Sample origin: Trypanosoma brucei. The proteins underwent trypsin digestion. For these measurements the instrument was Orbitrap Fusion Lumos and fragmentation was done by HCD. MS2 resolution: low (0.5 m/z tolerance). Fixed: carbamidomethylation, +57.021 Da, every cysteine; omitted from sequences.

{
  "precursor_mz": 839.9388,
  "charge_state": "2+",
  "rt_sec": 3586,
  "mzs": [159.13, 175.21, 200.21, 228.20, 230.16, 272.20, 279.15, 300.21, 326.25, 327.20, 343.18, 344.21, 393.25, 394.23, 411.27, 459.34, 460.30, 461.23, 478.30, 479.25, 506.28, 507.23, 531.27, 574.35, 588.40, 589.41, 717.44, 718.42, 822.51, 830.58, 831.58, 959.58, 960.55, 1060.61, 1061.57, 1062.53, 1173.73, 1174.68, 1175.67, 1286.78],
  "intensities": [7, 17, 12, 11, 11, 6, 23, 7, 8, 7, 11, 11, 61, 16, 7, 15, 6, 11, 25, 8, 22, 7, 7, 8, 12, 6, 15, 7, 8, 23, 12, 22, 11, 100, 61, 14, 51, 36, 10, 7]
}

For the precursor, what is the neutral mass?
Multiplying (m/z − 1.00728) by 2 gives a neutral mass of 1677.863 Da.

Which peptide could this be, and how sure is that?
YDNLITELEEGVKR
Assignment confidence: confident

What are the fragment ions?
y1+ 175.21, b2+ 279.15, b3+ 393.25, b3+ isotope 394.23, y4+ 459.34, y4+ isotope 460.30, a4+ 478.30, b4+ 506.28, b4+ isotope 507.23, y5+ 588.40, y5+ isotope 589.41, y6+ 717.44, y6+ isotope 718.42, y7+ 830.58, y7+ isotope 831.58, y8+ 959.58, y8+ isotope 960.55, y9+ 1060.61, y9+ isotope 1061.57, y10+ 1173.73, y10+ isotope 1174.68, y11+ 1286.78